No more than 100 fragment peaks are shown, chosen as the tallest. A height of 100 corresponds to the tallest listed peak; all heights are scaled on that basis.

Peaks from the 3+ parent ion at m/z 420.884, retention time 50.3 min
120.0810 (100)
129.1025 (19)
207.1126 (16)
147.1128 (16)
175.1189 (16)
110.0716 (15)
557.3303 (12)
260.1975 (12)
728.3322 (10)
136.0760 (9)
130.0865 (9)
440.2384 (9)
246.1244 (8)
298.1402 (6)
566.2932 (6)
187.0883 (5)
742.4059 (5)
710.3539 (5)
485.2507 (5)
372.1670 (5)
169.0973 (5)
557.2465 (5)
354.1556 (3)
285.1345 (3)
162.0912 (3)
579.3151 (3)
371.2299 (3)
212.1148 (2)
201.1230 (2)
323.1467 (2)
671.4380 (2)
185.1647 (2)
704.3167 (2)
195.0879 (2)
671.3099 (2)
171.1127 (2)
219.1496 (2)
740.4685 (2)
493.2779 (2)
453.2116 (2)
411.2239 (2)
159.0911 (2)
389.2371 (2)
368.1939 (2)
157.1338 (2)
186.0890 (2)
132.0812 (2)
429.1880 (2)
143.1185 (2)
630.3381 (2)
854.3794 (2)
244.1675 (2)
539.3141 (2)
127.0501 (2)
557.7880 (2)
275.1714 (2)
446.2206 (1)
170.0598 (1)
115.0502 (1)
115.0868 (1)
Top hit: FSFHGQPAELK (prob. 99%)
Bond coverage: 6 of 10; Taxon: Solanum lycopersicum; Measured neutral mass: 1259.630 Da; Residues whose order the peaks leave open: F1-F3, G5-Q6, P7-A8
Annotated peaks: 110.0716 imm. H | 120.0810 imm. F | 129.1025 y1-H2O+ | 130.0865 y1-NH3+ | 147.1128 y1+ | 169.0973 internal PA | 186.0890 internal GQ | 195.0879 internal HG | 207.1126 a2+ | 260.1975 y2+ | 285.1345 internal FH | 298.1402 internal PAE | 323.1467 internal HGQ | 354.1556 internal SFH-H2O | 371.2299 y3-H2O+ | 372.1670 internal SFH | 389.2371 y3+ | 411.2239 internal PAEL | 429.1880 internal SFHG | 440.2384 y8++ | 539.3141 y5-H2O+ | 557.3303 y5+ | 704.3167 b6+ | 742.4059 y7+

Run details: The analysed material came from Solanum lycopersicum. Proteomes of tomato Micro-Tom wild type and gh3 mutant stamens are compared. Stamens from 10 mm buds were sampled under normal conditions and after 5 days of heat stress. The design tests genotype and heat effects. Conditions of this sample: strain: Micro-Tom; material: stamens from 10 mm floral buds. The proteins underwent trypsin digestion. Acquisition instrument: Q Exactive.